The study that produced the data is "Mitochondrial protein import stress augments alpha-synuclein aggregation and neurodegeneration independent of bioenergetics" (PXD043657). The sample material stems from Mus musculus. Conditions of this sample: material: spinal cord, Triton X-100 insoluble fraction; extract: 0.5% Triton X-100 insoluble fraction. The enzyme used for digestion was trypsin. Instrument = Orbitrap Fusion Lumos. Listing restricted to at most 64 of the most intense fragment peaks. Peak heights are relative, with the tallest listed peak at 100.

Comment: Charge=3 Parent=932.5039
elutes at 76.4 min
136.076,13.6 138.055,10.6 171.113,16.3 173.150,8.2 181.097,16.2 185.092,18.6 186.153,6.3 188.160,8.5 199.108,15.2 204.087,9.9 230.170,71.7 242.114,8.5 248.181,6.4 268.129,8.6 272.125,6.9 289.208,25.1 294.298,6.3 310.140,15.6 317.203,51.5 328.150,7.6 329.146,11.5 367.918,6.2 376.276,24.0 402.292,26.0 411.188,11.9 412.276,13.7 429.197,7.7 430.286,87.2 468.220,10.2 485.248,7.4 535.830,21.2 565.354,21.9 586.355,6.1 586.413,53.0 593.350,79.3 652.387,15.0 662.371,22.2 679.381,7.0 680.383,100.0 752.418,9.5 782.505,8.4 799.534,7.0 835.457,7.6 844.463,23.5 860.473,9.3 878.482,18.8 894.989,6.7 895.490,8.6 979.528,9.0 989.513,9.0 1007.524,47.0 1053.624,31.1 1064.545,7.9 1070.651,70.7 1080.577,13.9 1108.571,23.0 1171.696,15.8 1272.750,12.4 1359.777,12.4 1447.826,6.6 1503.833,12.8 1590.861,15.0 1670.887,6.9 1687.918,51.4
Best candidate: [TMT6plex]-SLYSPTETPSGSSTTPSSGRPLK[TMT6plex] - 0.99
Modifications: a TMT 6/10/11-plex tag on the N-terminus and a TMT 6/10/11-plex tag on K23; Calculated monoisotopic mass: 2794.4754 Da; Precursor mass error: +5.2 ppm; Bond coverage: 16 of 22; Organism: Mus musculus; Order not fixed by the main ion series: P5-T6, G11-S12, P16-S18, G19-R20, P21-L22
Ions assigned: immonium Y 136.08; int PT-CO 171.11; int PT-H2O 181.10; int SP 185.09; int PT 199.11; cleaved tag 230.17; int PSG 242.11; int PSS 272.13; a1+ 289.21; int PTE-H2O 310.14; b1+ 317.20; int PTE 328.15; int PSGS 329.15; y1+ 376.28; a2+ 402.29; b2-H2O+ 412.28; int PTET 429.20; b2+ 430.29; int PSSGR 485.25; y8++ 535.83; a3+ 565.35; y9++ 586.36; y3+ 586.41; b3+ 593.35; a4+ 652.39; b4-H2O+ 662.37; b4+ 680.38; y13++ 752.42; y5-NH3+ 782.51; y5+ 799.53; y15-H2O++ 835.46; y15++ 844.46; b6-H2O+ 860.47; b6+ 878.48; y16++ 894.99; y16++ isotope 895.49; a7+ 979.53; b7-H2O+ 989.51; b7+ 1007.52; y8-NH3+ 1053.62; y8+ 1070.65; a8+ 1080.58; b8+ 1108.57; y9+ 1171.70; y10+ 1272.75; y11+ 1359.78; y13+ 1503.83; y14+ 1590.86; y15-NH3+ 1670.89; y15+ 1687.92